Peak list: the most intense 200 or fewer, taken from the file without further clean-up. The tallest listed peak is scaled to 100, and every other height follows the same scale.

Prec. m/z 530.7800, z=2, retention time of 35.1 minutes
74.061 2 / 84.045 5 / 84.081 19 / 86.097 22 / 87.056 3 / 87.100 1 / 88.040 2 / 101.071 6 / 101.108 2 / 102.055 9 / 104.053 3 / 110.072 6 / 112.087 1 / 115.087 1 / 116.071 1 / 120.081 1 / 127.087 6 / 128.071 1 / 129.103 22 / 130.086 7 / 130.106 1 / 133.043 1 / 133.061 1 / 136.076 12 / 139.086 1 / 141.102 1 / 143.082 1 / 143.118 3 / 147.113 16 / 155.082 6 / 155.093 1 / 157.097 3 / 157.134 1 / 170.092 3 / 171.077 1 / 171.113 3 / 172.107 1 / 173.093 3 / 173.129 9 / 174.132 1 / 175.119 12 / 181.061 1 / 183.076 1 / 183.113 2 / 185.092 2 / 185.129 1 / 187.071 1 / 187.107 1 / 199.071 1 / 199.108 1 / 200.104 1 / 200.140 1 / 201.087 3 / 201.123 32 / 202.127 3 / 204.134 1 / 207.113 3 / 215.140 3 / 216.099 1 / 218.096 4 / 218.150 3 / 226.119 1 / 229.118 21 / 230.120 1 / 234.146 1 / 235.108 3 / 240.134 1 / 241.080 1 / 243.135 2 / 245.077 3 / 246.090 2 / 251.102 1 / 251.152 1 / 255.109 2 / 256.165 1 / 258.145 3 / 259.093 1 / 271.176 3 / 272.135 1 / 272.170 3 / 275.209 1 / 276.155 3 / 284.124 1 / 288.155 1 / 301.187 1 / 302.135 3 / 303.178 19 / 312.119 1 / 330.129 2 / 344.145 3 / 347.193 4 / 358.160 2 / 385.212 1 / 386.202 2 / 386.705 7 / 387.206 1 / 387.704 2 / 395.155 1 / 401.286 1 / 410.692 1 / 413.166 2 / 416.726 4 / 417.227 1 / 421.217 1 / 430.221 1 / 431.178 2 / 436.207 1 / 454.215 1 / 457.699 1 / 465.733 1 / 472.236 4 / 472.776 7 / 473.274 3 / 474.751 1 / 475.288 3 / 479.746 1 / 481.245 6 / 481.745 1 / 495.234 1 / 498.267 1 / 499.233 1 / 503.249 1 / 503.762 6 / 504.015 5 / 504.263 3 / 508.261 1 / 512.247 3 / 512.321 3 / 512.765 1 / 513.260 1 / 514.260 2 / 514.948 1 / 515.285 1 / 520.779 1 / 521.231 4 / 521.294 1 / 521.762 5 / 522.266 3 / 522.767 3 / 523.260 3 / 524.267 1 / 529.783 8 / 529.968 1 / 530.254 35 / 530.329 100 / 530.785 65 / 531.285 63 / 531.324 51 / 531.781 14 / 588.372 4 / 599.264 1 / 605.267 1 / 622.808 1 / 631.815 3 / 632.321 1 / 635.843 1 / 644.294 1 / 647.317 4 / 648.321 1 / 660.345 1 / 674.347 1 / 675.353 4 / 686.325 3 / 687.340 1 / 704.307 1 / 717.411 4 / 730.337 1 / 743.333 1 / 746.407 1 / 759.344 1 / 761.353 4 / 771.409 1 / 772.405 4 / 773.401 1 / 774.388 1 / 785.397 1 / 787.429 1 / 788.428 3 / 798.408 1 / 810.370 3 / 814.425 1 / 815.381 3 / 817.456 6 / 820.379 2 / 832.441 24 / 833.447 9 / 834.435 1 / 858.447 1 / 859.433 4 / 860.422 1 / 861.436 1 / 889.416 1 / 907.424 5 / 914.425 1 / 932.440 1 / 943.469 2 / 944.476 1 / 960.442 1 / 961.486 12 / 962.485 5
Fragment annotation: 84.045 = imm. E-H2O, 84.081 = imm. K-NH3, 86.097 = imm. L/I, 87.100 = imm. L/I isotope, 88.040 = imm. D, 101.108 = imm. K, 102.055 = imm. E, 129.103 = y(1)-H2O, 130.086 = y(1)-NH3, 130.106 = y(1)-H2O isotope, 147.113 = y(1), 201.123 = a(2), 202.127 = a(2) isotope, 229.118 = b(2), 230.120 = b(2) isotope, 258.145 = y(2)-H2O, 276.155 = y(2), 344.145 = b(3), 347.193 = y(3), 358.160 = internal DEL, 416.726 = y(7)^2, 417.227 = y(7)^2 isotope, 472.236 = y(8)-H2O^2, 475.288 = y(4), 481.245 = y(8)^2, 481.745 = y(8)^2 isotope, 588.372 = y(5), 717.411 = y(6), 785.397 = b(7), 814.425 = y(7)-H2O, 832.441 = y(7), 833.447 = y(7) isotope, 943.469 = y(8)-H2O, 944.476 = y(8)-H2O isotope, 961.486 = y(8), 962.485 = y(8) isotope
Best hit: VEDELKAEK (secure)
Modifications: none | Chemical formula: C45H77N11O18 | Theoretical neutral mass: 1059.5448 Da | Mass error: +0.6 ppm | Source protein: Leucine-rich repeat flightless-interacting protein 2 (LRRFIP2, Q9Y608) | Protein positions: 671-679 | Precursor neutral mass: 1059.545 Da | Stretches of unproven order: none

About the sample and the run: The biological source of the sample is Homo sapiens. Sample details: material: glioblastoma cell line cells. Peptide fragmentation: HCD.